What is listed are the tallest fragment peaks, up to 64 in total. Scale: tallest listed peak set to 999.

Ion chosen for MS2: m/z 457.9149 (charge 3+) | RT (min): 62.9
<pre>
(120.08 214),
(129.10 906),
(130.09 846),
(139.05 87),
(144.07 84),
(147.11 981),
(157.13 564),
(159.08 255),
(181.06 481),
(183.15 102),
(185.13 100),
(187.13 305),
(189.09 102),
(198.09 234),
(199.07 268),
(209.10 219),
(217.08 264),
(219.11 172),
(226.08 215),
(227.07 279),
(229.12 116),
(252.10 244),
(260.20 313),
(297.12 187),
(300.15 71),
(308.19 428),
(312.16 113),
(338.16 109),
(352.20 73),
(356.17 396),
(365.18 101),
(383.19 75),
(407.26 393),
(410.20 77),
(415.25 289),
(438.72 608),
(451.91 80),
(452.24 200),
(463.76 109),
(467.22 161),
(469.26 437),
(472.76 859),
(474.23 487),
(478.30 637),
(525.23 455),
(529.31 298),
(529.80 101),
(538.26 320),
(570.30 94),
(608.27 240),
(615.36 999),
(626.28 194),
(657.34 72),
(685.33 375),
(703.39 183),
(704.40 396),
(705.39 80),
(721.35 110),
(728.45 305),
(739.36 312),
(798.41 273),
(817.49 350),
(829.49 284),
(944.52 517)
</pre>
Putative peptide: QDALDTLHAFIK [99%]
Precursor mass error: +2.5 ppm; Intensity explained: 70%; Source protein: Glycosyl transferase, group 1 family protein (BruAb1_0988, Q57DE5); Location: 308-319; Precursor neutral mass: 1370.723 Da
Fragment matches: {"imm(F)": 120.08, "y1-NH3": 130.09, "y1": 147.11, "AL-CO internal": 157.13, "AL internal": 185.13, "DT-CO internal": 189.09, "DT-H2O internal": 199.07, "HA internal": 209.10, "DT internal": 217.08, "AF internal": 219.11, "b2-H2O": 226.08, "b2-NH3": 227.07, "LD internal": 229.12, "y2": 260.20, "b3-H2O": 297.12, "DAL internal": 300.15, "y5²⁺": 308.19, "TLH internal": 352.20, "HAF internal": 356.17, "y3": 407.26, "b4-H2O": 410.20, "y7²⁺": 415.25, "b8-H2O²⁺": 438.72, "parent-H2O³⁺": 451.91, "parent-NH3³⁺": 452.24, "y8-H2O²⁺": 463.76, "LHAF internal": 469.26, "y8²⁺": 472.76, "b9-H2O²⁺": 474.23, "y4": 478.30, "b5-H2O": 525.23, "y9²⁺": 529.31, "y5": 615.36, "b6-H2O": 626.28, "y6": 728.45, "b7-H2O": 739.36, "y7": 829.49, "y8": 944.52}

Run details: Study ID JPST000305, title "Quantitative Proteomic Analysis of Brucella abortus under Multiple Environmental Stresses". Taxonomy: Brucella abortus. Experimental condition: strain: 104-M; material: cells. Digestion: trypsin. The instrument in this experiment was Q Exactive.